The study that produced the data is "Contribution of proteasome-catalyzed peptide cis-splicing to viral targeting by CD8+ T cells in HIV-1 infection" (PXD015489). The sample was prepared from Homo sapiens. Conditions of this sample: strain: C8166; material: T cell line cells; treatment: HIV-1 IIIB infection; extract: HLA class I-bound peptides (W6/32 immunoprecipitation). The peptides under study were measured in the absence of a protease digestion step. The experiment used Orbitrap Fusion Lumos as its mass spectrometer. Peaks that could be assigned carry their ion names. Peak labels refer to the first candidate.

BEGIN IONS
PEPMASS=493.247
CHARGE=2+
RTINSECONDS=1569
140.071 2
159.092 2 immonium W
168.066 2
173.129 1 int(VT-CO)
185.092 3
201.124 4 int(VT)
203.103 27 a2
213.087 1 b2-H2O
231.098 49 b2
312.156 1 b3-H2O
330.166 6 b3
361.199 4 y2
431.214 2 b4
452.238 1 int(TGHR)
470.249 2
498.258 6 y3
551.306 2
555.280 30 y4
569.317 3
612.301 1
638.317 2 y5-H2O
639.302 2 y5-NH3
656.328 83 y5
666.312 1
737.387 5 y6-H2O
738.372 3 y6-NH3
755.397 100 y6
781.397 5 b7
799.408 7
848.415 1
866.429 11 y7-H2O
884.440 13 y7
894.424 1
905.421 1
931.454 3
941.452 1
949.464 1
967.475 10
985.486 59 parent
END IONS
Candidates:
1. TEVTGHRW 0.99
Mods: none | Chemical formula: C43H64N14O13 | Theoretical neutral mass: 984.4777 Da | Intensity explained: 90% | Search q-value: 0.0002 | Residues whose order the peaks leave open: none